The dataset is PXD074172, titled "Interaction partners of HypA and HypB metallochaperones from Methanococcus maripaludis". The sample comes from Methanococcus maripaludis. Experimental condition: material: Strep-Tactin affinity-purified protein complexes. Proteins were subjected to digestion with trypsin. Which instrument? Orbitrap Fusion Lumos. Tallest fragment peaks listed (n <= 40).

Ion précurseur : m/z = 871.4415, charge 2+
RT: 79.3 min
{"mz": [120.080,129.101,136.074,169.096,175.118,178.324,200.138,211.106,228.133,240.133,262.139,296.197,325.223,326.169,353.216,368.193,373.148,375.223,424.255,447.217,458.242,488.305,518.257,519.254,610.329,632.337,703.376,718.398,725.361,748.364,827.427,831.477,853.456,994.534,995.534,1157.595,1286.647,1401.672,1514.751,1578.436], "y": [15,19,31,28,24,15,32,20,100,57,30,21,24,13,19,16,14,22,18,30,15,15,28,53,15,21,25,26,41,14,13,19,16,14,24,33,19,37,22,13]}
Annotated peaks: y2 +DK 262.139, y3 +L 375.223, y4 +I 488.305, y6 +TE 718.398, y7 +L 831.477, y8 +Y 994.534, y9 +Y 1157.595, y10 +E 1286.647, y11 +D 1401.672, y12 +I 1514.751, b2 +LN 228.133, y1-H2O 129.101, b2-NH3 211.106, a2 200.138, immonium Y 136.074
Top hit: LNIDEYYLTEILDK
ID confidence: 99%
Calculated monoisotopic mass: 1740.8822 Da
Error: -7.9 ppm
Share of listed intensity explained: 43%
Bond coverage: 10 of 13
Species: Methanococcus maripaludis